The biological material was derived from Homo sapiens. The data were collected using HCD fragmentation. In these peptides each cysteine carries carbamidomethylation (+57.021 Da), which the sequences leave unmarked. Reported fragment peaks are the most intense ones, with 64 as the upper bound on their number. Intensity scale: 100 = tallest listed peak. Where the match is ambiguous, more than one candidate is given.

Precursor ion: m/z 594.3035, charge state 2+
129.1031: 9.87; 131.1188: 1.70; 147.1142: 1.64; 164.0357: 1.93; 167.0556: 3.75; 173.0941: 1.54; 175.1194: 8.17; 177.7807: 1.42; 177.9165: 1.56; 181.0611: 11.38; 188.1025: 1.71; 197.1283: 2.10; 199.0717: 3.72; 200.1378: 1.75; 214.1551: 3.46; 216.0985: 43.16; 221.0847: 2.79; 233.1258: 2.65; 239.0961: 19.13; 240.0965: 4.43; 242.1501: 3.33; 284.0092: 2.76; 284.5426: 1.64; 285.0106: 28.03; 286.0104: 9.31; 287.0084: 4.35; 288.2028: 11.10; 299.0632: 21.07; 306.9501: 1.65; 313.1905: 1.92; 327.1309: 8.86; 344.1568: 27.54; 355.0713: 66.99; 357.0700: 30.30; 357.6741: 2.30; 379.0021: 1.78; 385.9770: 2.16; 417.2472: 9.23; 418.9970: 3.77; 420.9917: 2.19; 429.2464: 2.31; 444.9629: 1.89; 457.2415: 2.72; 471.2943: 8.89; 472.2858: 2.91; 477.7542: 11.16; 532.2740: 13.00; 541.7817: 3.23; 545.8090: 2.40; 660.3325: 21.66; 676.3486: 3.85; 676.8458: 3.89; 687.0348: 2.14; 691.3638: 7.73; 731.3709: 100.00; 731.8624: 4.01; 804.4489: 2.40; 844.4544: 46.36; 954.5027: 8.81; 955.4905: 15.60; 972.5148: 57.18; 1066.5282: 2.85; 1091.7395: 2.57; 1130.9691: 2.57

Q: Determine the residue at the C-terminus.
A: R (arginine).

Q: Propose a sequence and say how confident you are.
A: SQQIAQDELR
Chance of being right: 0.99

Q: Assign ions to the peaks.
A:
y1	175.1194
y2	288.2028
y3	417.2472
y4	532.2740
y5	660.3325
y6	731.3709
y7	844.4544
y8	972.5148
b2	216.0985
b3	344.1568
b4	457.2415
y6-NH3^2	357.6741
y8-H2O	954.5027
y8-NH3	955.4905
y8-H2O^2	477.7542
y9-H2O^2	541.7817
b2-NH3	199.0717
b3-NH3	327.1309
a2	188.1025
a4	429.2464
internal QI-CO	214.1551
internal QI	242.1501
internal QIA	313.1905

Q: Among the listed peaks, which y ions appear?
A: y1, y2, y3, y4, y5, y6, y7 and y8.

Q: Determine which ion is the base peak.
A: Identity of m/z 731.3709: y6 - the last 6 residues (AQDELR), charge 1+.